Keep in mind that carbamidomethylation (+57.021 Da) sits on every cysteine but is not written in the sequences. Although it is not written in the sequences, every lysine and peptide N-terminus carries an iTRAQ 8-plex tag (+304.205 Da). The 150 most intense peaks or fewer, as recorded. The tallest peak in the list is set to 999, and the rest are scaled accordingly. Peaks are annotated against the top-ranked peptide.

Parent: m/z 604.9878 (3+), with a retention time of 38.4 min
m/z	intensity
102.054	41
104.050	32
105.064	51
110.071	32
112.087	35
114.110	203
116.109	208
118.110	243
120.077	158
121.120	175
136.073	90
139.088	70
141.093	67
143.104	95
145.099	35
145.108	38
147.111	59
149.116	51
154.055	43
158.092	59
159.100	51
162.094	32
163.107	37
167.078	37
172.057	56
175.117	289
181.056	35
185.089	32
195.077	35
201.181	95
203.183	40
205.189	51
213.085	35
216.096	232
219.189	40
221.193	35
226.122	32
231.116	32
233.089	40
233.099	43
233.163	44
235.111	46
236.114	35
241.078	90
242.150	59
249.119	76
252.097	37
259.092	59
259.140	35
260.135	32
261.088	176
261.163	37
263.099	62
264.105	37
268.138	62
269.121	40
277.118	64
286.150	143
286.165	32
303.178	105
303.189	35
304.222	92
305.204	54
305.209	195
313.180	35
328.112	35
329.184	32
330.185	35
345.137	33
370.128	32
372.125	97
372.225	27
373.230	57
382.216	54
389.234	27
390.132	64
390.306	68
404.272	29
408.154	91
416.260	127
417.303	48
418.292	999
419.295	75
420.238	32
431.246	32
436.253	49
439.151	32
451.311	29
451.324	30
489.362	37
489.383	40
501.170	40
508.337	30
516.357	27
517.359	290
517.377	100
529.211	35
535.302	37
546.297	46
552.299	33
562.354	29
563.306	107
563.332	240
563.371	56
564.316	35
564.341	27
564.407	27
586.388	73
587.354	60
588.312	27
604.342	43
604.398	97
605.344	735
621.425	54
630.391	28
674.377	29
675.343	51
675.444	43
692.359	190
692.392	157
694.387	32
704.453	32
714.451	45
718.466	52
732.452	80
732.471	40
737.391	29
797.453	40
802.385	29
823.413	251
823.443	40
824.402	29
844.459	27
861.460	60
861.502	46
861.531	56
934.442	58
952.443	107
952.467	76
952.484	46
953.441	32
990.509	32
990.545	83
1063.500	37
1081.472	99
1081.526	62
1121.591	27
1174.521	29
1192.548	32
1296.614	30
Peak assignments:
175.117: y1+
303.178: y2+
416.260: y3+
563.332: y4+
692.359: y5+
823.413: y6+
952.467: y7+
1296.614: y10+
418.292: b1+
517.359: b2+
732.452: b4+
861.502: b5+
990.545: b6+
1121.591: b7+
158.092: y1-NH3+
286.150: y2-NH3+
546.297: y4-NH3+
675.343: y5-NH3+
934.442: y7-H2O+
1063.500: y8-H2O+
1192.548: y9-NH3+
586.388: b3-H2O+
714.451: b4-H2O+
844.459: b5-NH3+
390.306: a1+
489.362: a2+
372.125: int. EEM-H2O
390.132: int. EEM
102.054: E immonium
104.050: M immonium
112.087: R-NH3 immonium
114.110: tag reporter
116.109: tag reporter
118.110: tag reporter
121.120: tag reporter
419.295: b1+ iso1
564.341: y4+ iso1
Peptide candidates:
* LVSQEEMEFIQR: secure
PTMs: only the fixed ones; Calculated monoisotopic mass: 1811.9394 Da; Matched intensity: 42%; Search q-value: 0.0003; From protein: Alpha-ketoglutarate dehydrogenase subunit 4 (KGD4, A0ABI7XYJ1); Protein's organism: Felis catus; Residues whose order the peaks leave open: S3-Q4

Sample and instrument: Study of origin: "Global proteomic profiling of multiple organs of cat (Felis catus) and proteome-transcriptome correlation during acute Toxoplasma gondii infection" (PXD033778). The sample comes from Felis catus. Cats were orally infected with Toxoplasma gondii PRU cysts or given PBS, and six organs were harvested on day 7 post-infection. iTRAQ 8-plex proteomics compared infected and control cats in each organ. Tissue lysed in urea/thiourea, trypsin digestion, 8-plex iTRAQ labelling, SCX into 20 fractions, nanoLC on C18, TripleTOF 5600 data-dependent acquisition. The sample: time: 7 days post-infection. Digested with trypsin. Tandem mass spectra were obtained on TripleTOF 5600.